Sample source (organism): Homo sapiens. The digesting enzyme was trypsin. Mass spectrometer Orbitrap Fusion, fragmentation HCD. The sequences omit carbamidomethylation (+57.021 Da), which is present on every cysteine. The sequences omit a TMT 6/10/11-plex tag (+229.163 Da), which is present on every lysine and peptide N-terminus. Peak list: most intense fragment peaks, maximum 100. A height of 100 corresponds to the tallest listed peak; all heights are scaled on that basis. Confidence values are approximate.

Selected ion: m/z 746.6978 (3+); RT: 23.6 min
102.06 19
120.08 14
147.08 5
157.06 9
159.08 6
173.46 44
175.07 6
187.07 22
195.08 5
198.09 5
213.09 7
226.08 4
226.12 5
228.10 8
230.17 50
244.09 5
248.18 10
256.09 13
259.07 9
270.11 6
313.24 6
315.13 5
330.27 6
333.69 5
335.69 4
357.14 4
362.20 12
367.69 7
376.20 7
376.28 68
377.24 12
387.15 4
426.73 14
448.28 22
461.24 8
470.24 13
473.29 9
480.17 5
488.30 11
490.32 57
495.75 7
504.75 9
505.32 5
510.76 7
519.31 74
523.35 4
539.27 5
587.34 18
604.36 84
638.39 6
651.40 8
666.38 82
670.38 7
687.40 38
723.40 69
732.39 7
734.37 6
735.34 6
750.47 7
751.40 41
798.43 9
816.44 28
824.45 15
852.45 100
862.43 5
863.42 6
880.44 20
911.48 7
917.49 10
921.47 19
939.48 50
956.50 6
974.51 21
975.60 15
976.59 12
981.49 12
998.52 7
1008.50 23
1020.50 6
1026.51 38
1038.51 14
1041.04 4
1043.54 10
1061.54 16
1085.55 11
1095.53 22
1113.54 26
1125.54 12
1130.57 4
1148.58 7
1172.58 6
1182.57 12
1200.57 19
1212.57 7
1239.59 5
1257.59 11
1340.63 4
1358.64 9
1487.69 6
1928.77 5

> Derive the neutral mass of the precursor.
2237.072 Da, the result of (m/z minus 1.00728) times 3.

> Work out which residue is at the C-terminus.
K, lysine.

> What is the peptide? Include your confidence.
#1 FAAFGESSSSGTEM(+15.99)NNK - confident

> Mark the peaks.
852.45 (b6); 604.36 (y3); 666.38 (b4); 519.31 (b3); 723.40 (b5); 376.28 (y1); 490.32 (y2); 939.48 (b7); 230.17 (intact tag); 751.40 (y4); 1026.51 (b8); 687.40 (y4-64); 816.44 (y5-64); 1113.54 (b9); 1008.50 (b8-18); 187.07 (int(GE)); 1095.53 (b9-18); 448.28 (b2); 974.51 (y7-64); 880.44 (y5); 1200.57 (b10); 102.06 (imm. E); 921.47 (b7-18); 587.34 (y3-17); 1061.54 (y8-64); 824.45 (a6); 120.08 (imm. F); 1038.51 (y7); 377.24 (b1); 981.49 (y6); 1182.57 (b10-18); 1125.54 (y8); 1257.59 (b11); 1085.55 (a9); 917.49 (y6-64); 473.29 (y2-17); 157.06 (int(SS-18)); 1358.64 (b12); 510.76 (y7-18^2); 998.52 (a8); 1148.58 (y9-64); 376.20 (y4^2); 367.69 (y4-17^2); 1212.57 (y9); 911.48 (a7); 1487.69 (b13); 734.37 (y4-17); 638.39 (a4); 159.08 (int(GT)); 1172.58 (a10); 175.07 (int(SS)); 1020.50 (y7-18); 863.42 (y5-17); 862.43 (y5-18); 1239.59 (b11-18); 147.08 (int(SS-28)); 1340.63 (b12-18)

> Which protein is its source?
Tubulin polymerization-promoting protein family member 2 (TPPP2, P59282), residues 12 to 28.